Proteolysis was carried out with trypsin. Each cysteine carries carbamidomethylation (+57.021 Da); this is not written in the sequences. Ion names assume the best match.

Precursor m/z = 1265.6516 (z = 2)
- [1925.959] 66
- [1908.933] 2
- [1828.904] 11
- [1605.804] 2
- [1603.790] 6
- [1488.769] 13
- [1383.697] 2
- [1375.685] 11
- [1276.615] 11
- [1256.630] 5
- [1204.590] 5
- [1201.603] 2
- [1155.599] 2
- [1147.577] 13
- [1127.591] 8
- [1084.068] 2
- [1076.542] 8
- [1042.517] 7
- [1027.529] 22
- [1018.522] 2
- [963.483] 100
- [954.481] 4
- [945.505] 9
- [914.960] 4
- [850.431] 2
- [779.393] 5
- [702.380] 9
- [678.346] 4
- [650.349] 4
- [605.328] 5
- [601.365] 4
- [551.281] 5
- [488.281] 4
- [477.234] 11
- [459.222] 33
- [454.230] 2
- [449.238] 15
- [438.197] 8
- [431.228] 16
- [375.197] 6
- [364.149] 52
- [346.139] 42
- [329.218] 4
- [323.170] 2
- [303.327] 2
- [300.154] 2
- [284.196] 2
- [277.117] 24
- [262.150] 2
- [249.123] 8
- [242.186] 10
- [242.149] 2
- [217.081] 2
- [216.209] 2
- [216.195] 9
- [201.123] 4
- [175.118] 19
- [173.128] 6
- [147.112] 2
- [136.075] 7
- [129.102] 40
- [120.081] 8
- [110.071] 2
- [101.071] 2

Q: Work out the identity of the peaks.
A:
- 175.118: y1
- 375.197: y3
- 488.281: y4
- 601.365: y5
- 945.505: y8
- 1076.542: y9
- 1147.577: y10
- 1276.615: y11
- 1375.685: y12
- 1488.769: y13
- 1603.790: y14
- 1828.904: y16
- 914.960: y16++
- 1925.959: y17
- 963.483: y17++
- 1027.529: y18++
- 1084.068: y19++
- 1127.591: y20++
- 277.117: b2
- 364.149: b3
- 477.234: b4
- 605.328: b5
- 702.380: b6
- 1042.517: b9
- 1155.599: b10
- 1908.933: y17-NH3
- 954.481: y17-H2O++
- 1018.522: y18-H2O++
- 346.139: b3-H2O
- 459.222: b4-H2O
- 249.123: a2
- 449.238: a4
- 1256.630: prec-H2O++
- 173.128: int. SI-CO
- 201.123: int. SI
- 217.081: int. ES
- 242.186: int. IK
- 300.154: int. VEA
- 323.170: int. PPQ
- 329.218: int. SIK
- 438.197: int. PPQD
- 454.230: int. PQDI
- 551.281: int. PPQDI
- 650.349: int. PPQDIV
- 101.071: Q immonium
- 120.081: F immonium

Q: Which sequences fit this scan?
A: FESIKPPQDIVEAMSQEIIAER 99%